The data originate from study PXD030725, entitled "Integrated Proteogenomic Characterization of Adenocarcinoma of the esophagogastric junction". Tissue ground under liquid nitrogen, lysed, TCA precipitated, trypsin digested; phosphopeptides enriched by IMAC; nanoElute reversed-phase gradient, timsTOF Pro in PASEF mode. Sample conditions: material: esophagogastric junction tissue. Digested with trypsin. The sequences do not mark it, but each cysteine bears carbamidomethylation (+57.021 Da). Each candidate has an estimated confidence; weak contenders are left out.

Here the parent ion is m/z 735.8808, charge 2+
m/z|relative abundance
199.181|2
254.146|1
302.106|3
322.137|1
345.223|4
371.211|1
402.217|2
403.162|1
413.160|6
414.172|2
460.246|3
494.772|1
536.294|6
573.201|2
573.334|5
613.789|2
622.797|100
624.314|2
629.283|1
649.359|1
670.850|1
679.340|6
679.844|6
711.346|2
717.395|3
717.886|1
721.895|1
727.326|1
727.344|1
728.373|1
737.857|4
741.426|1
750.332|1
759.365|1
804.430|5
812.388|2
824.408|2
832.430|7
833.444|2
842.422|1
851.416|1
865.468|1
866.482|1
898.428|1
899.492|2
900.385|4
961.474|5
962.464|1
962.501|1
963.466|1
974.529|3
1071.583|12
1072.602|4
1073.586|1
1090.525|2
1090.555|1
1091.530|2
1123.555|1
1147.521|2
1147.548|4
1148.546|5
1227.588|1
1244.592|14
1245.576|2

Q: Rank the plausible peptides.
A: LLPGEECVLDGLR
Confidence: very high

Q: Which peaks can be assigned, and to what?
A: a2 199.18, y3 345.22, y4 460.25, y5 573.33, y11-H2O++ 613.79, y11++ 622.80, y12++ 679.34, y12++ 13C 679.84, y7 832.43, b8 898.43, y8 961.47, y9 1090.53, y9 13C 1091.53, y11 1244.59